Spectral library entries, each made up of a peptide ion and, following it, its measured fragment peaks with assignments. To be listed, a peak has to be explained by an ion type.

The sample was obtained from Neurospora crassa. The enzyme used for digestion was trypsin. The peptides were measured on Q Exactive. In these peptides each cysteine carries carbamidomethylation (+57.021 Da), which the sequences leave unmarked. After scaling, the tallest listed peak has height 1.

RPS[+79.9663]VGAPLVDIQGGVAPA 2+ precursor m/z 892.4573
101.0710 (0.074) imm(Q)
158.0930 (0.037) int QG-28
169.0970 (0.158) y2-18
171.1140 (0.037) int VA
183.1490 (0.104) int PL-28
186.0880 (0.066) int QG
187.1080 (1.000) y2
211.1440 (0.090) int PL
214.1180 (0.077) int GGV
226.1190 (0.072) int GAP
240.1340 (0.047) y3-18
242.1500 (0.043) int IQ
243.1080 (0.046) int QGG
254.1610 (0.504) b2
258.1440 (0.189) y3
299.1730 (0.037) int IQG
422.2510 (0.105) b4-98
425.2410 (0.128) int PLVD
536.7620 (0.045) b10^2
550.3140 (0.087) b6-98
648.2860 (0.152) b6
685.8530 (0.039) b13^2
858.4240 (0.078) b8
957.4950 (0.077) b9
974.5410 (0.142) b10-98
1072.5200 (0.135) b10
Confidence: 0.99

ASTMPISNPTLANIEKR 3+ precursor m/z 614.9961
102.0550 (0.134) imm(E)
104.0530 (0.298) imm(M)
131.0810 (0.115) a2
159.0770 (0.152) b2
175.1190 (0.739) y1
242.1140 (1.000) b3-18
260.1250 (0.230) b3
297.1570 (0.121) int ISN-18
298.1770 (0.214) int PIS
303.2140 (0.325) y2
315.1680 (0.113) int ISN
412.2200 (0.166) int PISN
621.8470 (0.138) y11^2
659.3860 (0.152) y5
726.9120 (0.134) y13^2
730.4230 (0.299) y6
843.5070 (0.226) y7
944.5510 (0.143) y8
1041.6050 (0.602) y9
1155.6450 (0.119) y10
1242.6851 (0.296) y11
Confidence: 0.99